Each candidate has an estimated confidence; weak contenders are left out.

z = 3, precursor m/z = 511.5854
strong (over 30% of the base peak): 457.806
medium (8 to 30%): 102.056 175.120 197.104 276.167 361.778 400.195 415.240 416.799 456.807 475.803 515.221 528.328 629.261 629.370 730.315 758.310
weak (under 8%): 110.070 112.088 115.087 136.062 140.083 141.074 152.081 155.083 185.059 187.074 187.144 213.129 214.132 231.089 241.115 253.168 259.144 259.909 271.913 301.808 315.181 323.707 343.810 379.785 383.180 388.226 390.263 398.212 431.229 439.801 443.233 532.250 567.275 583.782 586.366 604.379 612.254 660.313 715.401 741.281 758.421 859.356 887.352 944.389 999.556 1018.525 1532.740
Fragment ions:
515.221 → b5
629.261 → b6
197.104 → b2-NH3
629.370 → y5-NH3
102.056 → E immonium
730.315 → a7
415.240 → y3-NH3
528.328 → y4-NH3
758.310 → b7
175.120 → y1
400.195 → b4
276.167 → y2
1018.525 → y8
887.352 → b8
214.132 → b2
112.088 → R-NH3 immonium
859.356 → a8
1532.740 → parent
758.421 → y6-NH3
388.226 → y6++
567.275 → y9++
259.144 → y2-NH3
741.281 → b7-NH3
660.313 → y11++
323.707 → y5++
Rank 1: GRADDNEETIRTR
ID confidence: 0.99
Molecular formula: C59H101N23O25
Monoisotopic mass: 1531.7339 Da
Error: +0.3 ppm
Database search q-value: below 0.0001
Taxon: Corynebacterium glutamicum

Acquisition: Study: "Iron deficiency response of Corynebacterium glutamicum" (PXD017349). The biological material was derived from Corynebacterium glutamicum ATCC 13032. Recorded for this sample: strain: ATCC 13032; genotype: wild type; material: cells; medium: glucose minimal medium; time: late exponential phase; treatment: regular iron; dose: 36 µM iron. The peptides come from proteins digested with trypsin. What were the spectra measured on? TripleTOF 6600.